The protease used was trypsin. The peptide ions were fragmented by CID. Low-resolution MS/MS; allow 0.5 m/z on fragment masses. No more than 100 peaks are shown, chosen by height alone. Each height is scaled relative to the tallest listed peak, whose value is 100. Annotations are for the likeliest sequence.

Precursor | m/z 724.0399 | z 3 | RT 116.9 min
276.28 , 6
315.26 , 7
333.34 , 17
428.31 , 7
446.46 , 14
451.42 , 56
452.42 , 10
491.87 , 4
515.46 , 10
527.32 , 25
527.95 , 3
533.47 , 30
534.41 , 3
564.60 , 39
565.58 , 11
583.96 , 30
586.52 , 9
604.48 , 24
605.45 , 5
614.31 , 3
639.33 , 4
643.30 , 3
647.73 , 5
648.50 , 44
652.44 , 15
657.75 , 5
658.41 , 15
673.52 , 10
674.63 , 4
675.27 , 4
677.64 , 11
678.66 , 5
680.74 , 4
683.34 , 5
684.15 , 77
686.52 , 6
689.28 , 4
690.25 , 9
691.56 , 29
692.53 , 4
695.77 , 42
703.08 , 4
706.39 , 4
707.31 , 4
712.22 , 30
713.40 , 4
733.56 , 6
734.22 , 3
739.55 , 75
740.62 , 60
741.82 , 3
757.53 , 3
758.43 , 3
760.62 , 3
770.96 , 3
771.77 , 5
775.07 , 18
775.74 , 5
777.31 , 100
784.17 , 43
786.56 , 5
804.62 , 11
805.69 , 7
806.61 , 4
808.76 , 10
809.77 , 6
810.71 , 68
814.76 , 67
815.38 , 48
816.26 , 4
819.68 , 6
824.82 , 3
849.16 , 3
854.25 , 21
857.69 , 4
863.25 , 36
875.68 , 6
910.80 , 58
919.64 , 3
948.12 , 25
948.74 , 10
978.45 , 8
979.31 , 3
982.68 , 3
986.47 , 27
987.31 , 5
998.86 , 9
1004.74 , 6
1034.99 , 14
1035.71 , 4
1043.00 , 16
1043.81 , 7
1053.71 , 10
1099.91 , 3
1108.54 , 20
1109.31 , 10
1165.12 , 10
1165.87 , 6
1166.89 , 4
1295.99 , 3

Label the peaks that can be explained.
y2+ 276.28, y3+ 333.34, y4+ 446.46, y5-H2O+ 515.46, y5+ 533.47, y5+ M+1 534.41, b8++ 583.96, y6+ 604.48, y6+ M+1 605.45, b9++ 648.50, b3+ 652.44, y7-H2O+ 673.52, y7-H2O+ M+1 674.63, b10++ 684.15, y7+ 691.56, y7+ M+1 692.53, b4+ 739.55, b12-H2O++ 775.07, b12++ 784.17, y8-H2O+ 786.56, y8+ 804.62, y8+ M+1 805.69, b13-H2O++ 810.71, b13++ 819.68, b14-H2O++ 854.25, b14++ 863.25, y9+ 875.68, b15-H2O++ 910.80, b15++ 919.64, b16++ 948.12, b6+ 982.68, b17++ 998.86, y10+ 1004.74, b7-H2O+ 1035.71, b7+ 1053.71

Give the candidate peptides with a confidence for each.
(+304.21)-DTMSDQALEALSASLGTR
Confidence: near certain, 99%

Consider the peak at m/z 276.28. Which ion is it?
Peak m/z 276.28 -> y2+: the last 2 residues (TR), charge 1+.

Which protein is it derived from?
Calpastatin (CAST, P20810), residues 284 to 301.

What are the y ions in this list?
y2, y3, y4, y5, y6, y7, y8, y9 and y10.